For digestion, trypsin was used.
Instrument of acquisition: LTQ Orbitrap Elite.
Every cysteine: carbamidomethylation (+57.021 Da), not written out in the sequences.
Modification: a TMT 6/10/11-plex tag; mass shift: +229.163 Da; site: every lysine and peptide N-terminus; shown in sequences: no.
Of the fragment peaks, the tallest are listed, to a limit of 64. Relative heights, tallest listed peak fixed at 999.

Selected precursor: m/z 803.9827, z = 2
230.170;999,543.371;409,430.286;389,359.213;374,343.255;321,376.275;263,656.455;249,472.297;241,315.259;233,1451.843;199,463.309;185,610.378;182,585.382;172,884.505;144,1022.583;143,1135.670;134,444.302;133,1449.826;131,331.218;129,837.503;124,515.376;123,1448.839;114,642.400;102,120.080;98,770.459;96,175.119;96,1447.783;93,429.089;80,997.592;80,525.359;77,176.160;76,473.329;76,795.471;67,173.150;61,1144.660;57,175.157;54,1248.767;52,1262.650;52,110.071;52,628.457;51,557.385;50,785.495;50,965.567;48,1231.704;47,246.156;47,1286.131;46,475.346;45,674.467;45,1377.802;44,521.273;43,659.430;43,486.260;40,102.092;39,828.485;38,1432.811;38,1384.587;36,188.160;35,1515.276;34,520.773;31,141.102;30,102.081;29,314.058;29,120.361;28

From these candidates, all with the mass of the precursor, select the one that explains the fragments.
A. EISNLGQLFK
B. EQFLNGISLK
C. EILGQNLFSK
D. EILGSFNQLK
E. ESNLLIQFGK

C fits best.

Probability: 0.99
Assignments: 120.080 = immonium F; 230.170 = cleaved tag; 331.218 = a1; 359.213 = b1; 376.275 = y1; 444.302 = a2; 463.309 = y2; 472.297 = b2; 557.385 = a3; 585.382 = b3; 610.378 = y3; 642.400 = b4; 770.459 = b5; 795.471 = parent-NH3^2; 837.503 = y5; 884.505 = b6; 965.567 = y6; 997.592 = b7; 1022.583 = y7; 1135.670 = y8; 1144.660 = b8; 1231.704 = b9; 1248.767 = y9